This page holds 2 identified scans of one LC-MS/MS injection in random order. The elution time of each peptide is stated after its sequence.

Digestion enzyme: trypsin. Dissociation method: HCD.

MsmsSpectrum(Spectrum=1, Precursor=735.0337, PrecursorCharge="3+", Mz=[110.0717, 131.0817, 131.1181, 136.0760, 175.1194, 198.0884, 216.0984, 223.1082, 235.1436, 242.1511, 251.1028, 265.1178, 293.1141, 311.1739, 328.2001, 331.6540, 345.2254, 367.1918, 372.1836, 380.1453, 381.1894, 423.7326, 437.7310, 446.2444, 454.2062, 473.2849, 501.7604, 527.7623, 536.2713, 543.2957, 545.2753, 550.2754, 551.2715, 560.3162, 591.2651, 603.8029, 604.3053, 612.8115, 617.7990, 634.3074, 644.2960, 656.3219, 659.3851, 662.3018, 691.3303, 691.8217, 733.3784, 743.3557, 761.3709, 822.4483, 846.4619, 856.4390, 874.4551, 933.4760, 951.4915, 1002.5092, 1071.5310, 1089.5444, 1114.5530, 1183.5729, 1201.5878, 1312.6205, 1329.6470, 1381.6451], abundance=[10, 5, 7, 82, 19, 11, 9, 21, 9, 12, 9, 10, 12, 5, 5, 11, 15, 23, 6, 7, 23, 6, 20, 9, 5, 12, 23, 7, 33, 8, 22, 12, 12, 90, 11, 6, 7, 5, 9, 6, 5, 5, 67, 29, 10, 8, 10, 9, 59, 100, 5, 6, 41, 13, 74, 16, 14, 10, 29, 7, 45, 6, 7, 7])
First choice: GTGTHHAVLQSYEYVSQGLR
Confidence in the match: 99%
Peak identities: [(110.07, "imm H"), (131.08, "a2"), (136.08, "imm Y"), (175.12, "y1"), (198.09, "b3-H2O"), (216.10, "b3"), (223.11, "int(SY-CO)"), (242.15, "int(LQ)"), (251.10, "int(SY)"), (265.12, "int(YE-CO)"), (293.11, "int(YE)"), (328.20, "y3-NH3"), (331.65, "b7++"), (345.23, "y3"), (372.18, "b8-H2O++"), (380.15, "int(SYE)"), (381.19, "b8++"), (437.73, "b9++"), (454.21, "b5"), (473.28, "y4"), (501.76, "b10++"), (536.27, "b11-H2O++"), (545.28, "b11++"), (560.32, "y5"), (591.27, "b6"), (617.80, "b12-H2O++"), (634.31, "a7"), (644.30, "b7-H2O"), (656.32, "y11-H2O++"), (659.39, "y6"), (662.30, "b7"), (691.33, "b13++"), (733.38, "a8"), (743.36, "b8-H2O"), (761.37, "b8"), (822.45, "y7"), (846.46, "a9"), (856.44, "b9-H2O"), (874.46, "b9"), (933.48, "y8-H2O"), (951.49, "y8"), (1002.51, "b10"), (1071.53, "b11-H2O"), (1089.54, "b11"), (1114.55, "y9"), (1183.57, "y10-H2O"), (1201.59, "y10"), (1312.62, "y11-NH3"), (1329.65, "y11"), (1381.65, "b13")]
Retention time: 33.3 min

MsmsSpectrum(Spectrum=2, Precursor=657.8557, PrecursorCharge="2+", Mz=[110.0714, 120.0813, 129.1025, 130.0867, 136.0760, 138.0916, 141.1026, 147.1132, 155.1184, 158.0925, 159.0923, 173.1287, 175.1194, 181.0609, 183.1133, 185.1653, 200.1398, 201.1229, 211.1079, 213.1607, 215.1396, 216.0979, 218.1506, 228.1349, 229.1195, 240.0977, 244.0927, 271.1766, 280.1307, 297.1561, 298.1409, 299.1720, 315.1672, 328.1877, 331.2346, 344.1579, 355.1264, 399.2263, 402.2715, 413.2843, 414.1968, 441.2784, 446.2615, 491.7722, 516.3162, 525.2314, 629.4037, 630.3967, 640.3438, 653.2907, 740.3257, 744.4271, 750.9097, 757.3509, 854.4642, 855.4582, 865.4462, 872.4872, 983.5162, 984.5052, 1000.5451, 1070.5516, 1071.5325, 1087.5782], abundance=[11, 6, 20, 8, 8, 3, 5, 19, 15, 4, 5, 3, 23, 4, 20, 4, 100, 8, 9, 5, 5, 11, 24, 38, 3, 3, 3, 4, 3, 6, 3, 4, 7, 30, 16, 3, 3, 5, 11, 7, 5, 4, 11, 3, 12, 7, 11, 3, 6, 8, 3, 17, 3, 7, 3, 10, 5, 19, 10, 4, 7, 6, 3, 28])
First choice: NLSQQN[+0.9840]LNALAK
Confidence in the match: 98%
Peak identities: [(129.10, "y1-H2O"), (130.09, "y1-NH3"), (147.11, "y1"), (200.14, "a2"), (201.12, "y2-NH3"), (211.11, "b2-NH3"), (216.10, "int(SQ)"), (218.15, "y2"), (228.13, "b2"), (229.12, "int(N[+0.9840]L)"), (244.09, "int(QN[+0.9840])"), (297.16, "b3-H2O"), (298.14, "b3-NH3"), (299.17, "int(LNA)"), (315.17, "b3"), (331.23, "y3"), (344.16, "int(SQQ)"), (402.27, "y4"), (414.20, "int(N[+0.9840]LNA)"), (516.32, "y5"), (629.40, "y6"), (744.43, "y7"), (855.46, "y8-NH3"), (872.49, "y8"), (983.52, "y9-NH3"), (1000.55, "y9"), (1070.55, "y10-NH3"), (1087.58, "y10")]
Retention time: 33.7 min